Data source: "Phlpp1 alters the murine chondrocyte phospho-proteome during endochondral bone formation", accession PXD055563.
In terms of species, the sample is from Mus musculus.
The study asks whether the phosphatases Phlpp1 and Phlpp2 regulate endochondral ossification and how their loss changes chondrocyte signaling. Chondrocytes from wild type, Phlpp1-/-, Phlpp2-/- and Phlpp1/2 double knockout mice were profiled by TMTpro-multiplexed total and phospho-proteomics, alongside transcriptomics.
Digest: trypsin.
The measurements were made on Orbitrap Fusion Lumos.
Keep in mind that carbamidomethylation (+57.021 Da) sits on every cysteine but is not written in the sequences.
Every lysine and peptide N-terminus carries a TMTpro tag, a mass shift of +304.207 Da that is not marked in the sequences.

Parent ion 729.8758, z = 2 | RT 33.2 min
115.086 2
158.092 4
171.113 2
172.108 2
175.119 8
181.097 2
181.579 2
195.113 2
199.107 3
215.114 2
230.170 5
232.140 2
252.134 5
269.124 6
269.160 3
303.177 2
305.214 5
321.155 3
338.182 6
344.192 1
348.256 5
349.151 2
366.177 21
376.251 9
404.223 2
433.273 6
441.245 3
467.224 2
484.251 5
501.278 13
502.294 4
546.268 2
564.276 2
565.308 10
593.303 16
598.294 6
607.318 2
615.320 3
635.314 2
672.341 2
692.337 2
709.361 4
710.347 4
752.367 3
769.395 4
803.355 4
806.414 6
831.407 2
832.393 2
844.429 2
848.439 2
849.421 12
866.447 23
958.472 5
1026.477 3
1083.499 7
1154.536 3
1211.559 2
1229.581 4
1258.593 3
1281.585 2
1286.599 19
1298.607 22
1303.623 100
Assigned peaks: 175.12: y1 +R | 232.14: y2 +G | 303.18: y3 +A | 404.22: y4 +T | 501.28: y5 +P | 615.32: y6 +N | 672.34: y7 +G | 769.40: y8 +P | 866.45: y9 +P | 1026.48: y10 +C | 1083.50: y11 +G | 376.25: b1 +A | 433.27: b2 +G | 593.30: b3 +C | 844.43: b6 +PPG | 958.47: b7 +N | 158.09: y1-NH3 | 215.11: y2-NH3 | 484.25: y5-NH3 | 598.29: y6-NH3 | 752.37: y8-NH3 | 848.44: y9-H2O | 849.42: y9-NH3 | 348.26: a1 | 565.31: a3 | 252.13: PPG internal | 269.12: PGN internal | 366.18: PPGN internal | 467.22: PGNPT internal | 564.28: PPGNPT internal | 305.21: whole tag
Peptide: AGCPPGNPTAGR - 0.99
PTMs: only the fixed ones
Formula: C54[13C]7H100N18[15N]2O19S
Calculated mass: 1457.7370 Da
Precursor error: +0.0 ppm
Intensity explained: 46%
From protein: Tryptophan--tRNA ligase, cytoplasmic (Wars1, P32921)
Location: 64-75
Precursor neutral mass: 1457.737 Da
Order not shown by the fragments: none